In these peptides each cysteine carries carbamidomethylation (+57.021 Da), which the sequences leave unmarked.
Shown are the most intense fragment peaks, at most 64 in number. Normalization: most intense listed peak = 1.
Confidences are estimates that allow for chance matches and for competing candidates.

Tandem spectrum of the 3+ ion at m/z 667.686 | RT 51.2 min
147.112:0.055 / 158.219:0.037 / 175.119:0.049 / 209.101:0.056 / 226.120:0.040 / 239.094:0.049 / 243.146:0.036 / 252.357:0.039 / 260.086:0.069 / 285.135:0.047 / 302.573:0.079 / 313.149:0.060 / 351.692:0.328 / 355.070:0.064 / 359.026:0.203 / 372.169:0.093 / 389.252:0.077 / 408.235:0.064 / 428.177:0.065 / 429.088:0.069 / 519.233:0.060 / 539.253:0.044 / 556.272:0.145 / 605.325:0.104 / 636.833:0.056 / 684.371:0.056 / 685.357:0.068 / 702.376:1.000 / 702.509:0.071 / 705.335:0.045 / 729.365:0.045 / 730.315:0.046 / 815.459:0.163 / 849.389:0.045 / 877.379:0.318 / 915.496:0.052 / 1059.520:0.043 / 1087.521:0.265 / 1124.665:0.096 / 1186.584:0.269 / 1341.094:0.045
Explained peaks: y1 (147.112); internal AH (209.101); internal NK (243.146); b3 (260.086); internal HF (285.135); y6^2 (351.692); internal YAH (372.169); y3 (389.252); y7^2 (408.235); internal PSEN (428.177); internal YAHF (519.233); internal PSENK (556.272); y5 (605.325); y6-H2O (684.371); y6-NH3 (685.357); y6 (702.376); b7 (730.315); y7 (815.459); a8 (849.389); b8 (877.379); a10 (1059.520); b10 (1087.521); y10 (1124.665); b11 (1186.584)
Ranking:
- GDSVYAHFPLVIPSENKK (0.99)
Modified residues: none
Elemental formula: C92H141N23O27
Share of listed intensity explained: 77%
Bond coverage: 9 of 17
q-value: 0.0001
Protein's organism: Aspergillus brasiliensis
Neutral mass: 2000.036 Da

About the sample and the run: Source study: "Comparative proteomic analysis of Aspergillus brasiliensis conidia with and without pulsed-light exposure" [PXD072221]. Sample origin: Aspergillus brasiliensis CBS 101740. Sample details: strain: CBS 101740; material: conidia; treatment: pulsed light; dose: 1.24 J/cm2. Protease: trypsin. Measurements were performed with Q Exactive HF as the instrument.